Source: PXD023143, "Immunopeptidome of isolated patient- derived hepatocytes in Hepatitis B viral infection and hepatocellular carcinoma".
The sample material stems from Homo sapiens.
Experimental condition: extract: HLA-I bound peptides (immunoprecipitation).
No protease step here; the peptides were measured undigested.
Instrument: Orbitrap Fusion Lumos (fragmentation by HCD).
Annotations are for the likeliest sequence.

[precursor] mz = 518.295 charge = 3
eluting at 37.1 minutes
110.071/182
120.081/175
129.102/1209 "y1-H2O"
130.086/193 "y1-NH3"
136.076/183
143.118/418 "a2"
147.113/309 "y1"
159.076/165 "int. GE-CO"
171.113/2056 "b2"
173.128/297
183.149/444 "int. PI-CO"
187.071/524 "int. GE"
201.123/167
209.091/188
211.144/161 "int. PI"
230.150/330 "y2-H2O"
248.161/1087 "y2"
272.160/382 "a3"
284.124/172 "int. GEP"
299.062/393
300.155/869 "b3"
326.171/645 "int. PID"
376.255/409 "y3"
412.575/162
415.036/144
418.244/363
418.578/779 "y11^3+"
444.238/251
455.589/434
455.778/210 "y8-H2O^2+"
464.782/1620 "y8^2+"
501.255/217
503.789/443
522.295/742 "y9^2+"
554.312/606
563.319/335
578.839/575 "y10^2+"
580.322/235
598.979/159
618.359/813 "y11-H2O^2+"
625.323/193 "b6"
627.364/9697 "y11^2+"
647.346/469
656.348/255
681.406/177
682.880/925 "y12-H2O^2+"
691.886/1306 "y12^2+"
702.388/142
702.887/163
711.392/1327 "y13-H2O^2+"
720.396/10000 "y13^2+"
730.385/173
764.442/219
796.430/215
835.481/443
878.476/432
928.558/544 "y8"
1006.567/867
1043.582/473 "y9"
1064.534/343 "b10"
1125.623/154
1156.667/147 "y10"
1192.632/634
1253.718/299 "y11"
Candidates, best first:
1. IGEPIDERGPIKTK (confidence 0.99)
Mods: none
Matched intensity: 81%
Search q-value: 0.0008
Taxon: Homo sapiens